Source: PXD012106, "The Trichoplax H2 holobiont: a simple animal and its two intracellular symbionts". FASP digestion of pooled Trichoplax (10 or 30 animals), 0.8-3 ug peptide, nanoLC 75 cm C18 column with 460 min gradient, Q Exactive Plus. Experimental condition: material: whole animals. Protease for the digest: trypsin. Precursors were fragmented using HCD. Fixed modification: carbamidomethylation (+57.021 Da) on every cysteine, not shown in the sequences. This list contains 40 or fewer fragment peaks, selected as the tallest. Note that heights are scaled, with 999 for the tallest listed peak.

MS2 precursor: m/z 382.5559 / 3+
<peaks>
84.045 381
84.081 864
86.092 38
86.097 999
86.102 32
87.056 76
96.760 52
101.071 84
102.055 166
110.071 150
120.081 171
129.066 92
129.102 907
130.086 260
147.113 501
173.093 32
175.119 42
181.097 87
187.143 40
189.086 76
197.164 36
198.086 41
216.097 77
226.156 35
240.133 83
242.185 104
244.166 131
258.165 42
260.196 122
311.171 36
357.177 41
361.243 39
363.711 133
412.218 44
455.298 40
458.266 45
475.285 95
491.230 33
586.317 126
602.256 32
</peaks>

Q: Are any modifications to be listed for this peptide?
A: No reportable modification.

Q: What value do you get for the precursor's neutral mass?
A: First m/z − 1.00728, then × 3: 1144.646 Da.

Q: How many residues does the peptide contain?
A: Residue count: 10.

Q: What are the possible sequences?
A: LKEATQNTIK
Reliability: 99%
Lower-ranked matches: none

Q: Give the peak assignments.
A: immonium L/I at 86.097; y1-H2O+ at 129.102; immonium K-NH3 at 84.081; y1+ at 147.113; immonium E-H2O at 84.045; y1-NH3+ at 130.086; immonium E at 102.055; y5-NH3+ at 586.317; y2+ at 260.196; b2+ at 242.185; y4+ at 475.285; immonium Q at 101.071; immonium N at 87.056; y3+ at 361.243

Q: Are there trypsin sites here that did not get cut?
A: 1: after K2.

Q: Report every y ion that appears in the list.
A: y1, y2, y3 and y4.

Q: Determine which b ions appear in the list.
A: b2.